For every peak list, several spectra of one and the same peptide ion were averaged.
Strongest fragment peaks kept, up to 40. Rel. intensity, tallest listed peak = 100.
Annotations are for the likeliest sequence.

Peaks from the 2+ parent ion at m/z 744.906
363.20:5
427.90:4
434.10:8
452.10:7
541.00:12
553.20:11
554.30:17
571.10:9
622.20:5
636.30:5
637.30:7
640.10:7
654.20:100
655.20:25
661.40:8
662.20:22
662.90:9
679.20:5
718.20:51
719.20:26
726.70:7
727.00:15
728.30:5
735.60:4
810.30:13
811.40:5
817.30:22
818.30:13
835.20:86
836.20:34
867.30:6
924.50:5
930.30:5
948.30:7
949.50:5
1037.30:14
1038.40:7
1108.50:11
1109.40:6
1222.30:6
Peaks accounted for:
- b6, 654.20
- y9, 835.20
- y8-H2O, 718.20
- y9 M+1, 836.20
- b6 M+1, 655.20
- y7-NH3, 662.20
- y9-H2O, 817.30
- b11, 1037.30
- b8, 810.30
- y9-H2O M+1, 818.30
- b5, 541.00
- b12, 1108.50
- y4-H2O, 434.10
- y4, 452.10
- y10, 948.30
- b11 M+1, 1038.40
- b6-NH3, 637.30
- b12 M+1, 1109.40
- b9, 867.30
- y6, 622.20
- y7, 679.20
- y10-H2O, 930.30
- b8 M+1, 811.40
- b6-H2O, 636.30
- b10, 924.50
- b4, 427.90
Top hit: IADQLIVGGGIANTF, 99%
Mods: none; Elemental formula: C67H109N17O21; Monoisotopic mass: 1487.7984 Da; Source protein: Phosphoglycerate kinase (pgk, P0A799); Order not fixed by the main ion series: I1-Q4, V7-G8, N13-F15

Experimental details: The sample analysed here came from Escherichia coli. The technique used to fragment the peptides was CID. MS2 resolution: low (0.5 m/z tolerance).